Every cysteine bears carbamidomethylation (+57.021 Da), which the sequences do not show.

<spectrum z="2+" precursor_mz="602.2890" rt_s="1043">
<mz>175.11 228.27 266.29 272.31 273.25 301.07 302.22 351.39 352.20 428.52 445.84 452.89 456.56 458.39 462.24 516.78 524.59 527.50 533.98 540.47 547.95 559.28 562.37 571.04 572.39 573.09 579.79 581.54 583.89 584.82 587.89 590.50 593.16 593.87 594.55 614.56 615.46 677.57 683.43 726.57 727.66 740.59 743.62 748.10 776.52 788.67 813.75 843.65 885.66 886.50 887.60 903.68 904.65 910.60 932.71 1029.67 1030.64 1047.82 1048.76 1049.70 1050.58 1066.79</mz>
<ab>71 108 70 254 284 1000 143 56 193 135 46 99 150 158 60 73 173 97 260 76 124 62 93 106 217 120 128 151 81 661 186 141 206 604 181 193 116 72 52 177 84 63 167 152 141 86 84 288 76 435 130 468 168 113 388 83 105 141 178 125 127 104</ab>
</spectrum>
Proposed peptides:
1. HYCESVRPR	0.99
Theoretical neutral mass: 1202.5615 Da | Explained intensity: 50% | Bond coverage: 8 of 8 | Protein: LIM and cysteine-rich domains protein 1 (Lmcd1, Q8VEE1) | Observed mass: 1202.563 Da
Labelled peaks: 175.11 -> y1, 272.31 -> y2, 273.25 -> a2, 301.07 -> b2, 428.52 -> y3, 527.50 -> y4, 533.98 -> y8 2+, 572.39 -> b4-H2O, 590.50 -> b4, 614.56 -> y5, 677.57 -> b5, 726.57 -> y6-NH3, 727.66 -> y6-NH3 isotope, 743.62 -> y6, 776.52 -> b6, 885.66 -> y7-H2O, 886.50 -> y7-NH3, 887.60 -> y7-NH3 isotope, 903.68 -> y7, 904.65 -> y7 isotope, 932.71 -> b7, 1029.67 -> b8, 1048.76 -> y8-H2O, 1049.70 -> y8-H2O isotope, 1066.79 -> y8

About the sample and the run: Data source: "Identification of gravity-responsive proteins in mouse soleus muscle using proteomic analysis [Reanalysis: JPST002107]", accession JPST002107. Organism(s): Mus musculus. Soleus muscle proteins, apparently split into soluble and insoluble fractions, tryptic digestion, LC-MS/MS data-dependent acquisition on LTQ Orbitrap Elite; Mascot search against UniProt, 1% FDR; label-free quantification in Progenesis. Recorded for this sample: strain: C57BL/6J; material: soleus muscle; treatment: spaceflight. The peptides come from proteins digested with trypsin. Acquired on LTQ Orbitrap Elite. Fragments were measured at unit resolution, so match them within 0.5 m/z.